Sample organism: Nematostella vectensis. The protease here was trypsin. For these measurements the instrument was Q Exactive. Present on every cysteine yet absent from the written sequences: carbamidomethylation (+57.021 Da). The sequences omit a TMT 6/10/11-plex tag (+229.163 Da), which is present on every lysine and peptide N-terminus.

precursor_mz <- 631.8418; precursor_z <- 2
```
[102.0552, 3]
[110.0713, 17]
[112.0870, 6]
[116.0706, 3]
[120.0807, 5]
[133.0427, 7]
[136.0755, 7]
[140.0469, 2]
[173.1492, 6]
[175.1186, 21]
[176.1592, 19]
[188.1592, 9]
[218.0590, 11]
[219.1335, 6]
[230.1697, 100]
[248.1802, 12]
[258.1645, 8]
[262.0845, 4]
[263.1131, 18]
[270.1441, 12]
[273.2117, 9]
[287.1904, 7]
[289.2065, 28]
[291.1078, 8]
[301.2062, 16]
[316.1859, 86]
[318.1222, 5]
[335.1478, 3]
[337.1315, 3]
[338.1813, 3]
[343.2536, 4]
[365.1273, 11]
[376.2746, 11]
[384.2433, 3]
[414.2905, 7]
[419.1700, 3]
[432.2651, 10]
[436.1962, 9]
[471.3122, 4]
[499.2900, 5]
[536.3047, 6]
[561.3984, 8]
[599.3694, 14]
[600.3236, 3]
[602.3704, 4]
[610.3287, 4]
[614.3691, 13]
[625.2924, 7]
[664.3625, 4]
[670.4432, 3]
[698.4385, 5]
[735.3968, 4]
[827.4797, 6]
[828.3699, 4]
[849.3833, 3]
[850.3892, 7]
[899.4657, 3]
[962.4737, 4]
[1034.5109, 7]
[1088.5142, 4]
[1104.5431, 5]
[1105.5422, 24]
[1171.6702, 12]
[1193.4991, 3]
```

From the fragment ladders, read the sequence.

The precursor at m/z 631.8418, charge 2+, has a neutral mass of 1261.669 Da.

y series, read from the C-terminus, beginning at water plus a proton (19.018):
y1 175.1186: +156.1008 = R
y2 335.1478: +160.0292 = C(+57.02)
y3 436.1962: +101.0484 = T
y? 849.3833: +413.1871 = a gap of unknown composition
y? 962.4737: +113.0904 = L/I
Interval from the last y ion to the full peptide (MH+): 300.20 = A with the terminal +229.16

Here is the b series, read from the N-terminus and starting from a proton (1.007):
b1 301.2062: +300.1989 = A with the terminal +229.16
b2 414.2905: +113.0843 = L/I
b3 471.3122: +57.0217 = G
b4 599.3694: +128.0572 = Q
b5 698.4385: +99.0691 = V
b6 827.4797: +129.0412 = E
Beyond the last b ion, up to the whole peptide (MH+, less water): 417.19 = a gap of unknown composition

Calculated mass 1261.665 Da; matched peptide ALGQVETCR. The masses do not tell L from I, so that choice is not read from the ladders.

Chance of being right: 0.99
Assigned peaks:
230.1697,tag ion
175.1186,y(1)
301.2062,b(1)
599.3694,b(4)
436.1962,y(3)
273.2117,a(1)
414.2905,b(2)
133.0427,immonium C(cam)
112.0870,immonium R-NH3
827.4797,b(6)
318.1222,y(2)-NH3
698.4385,b(5)
962.4737,y(8)
471.3122,b(3)
102.0552,immonium E
335.1478,y(2)
849.3833,y(7)
419.1700,y(3)-NH3
670.4432,a(5)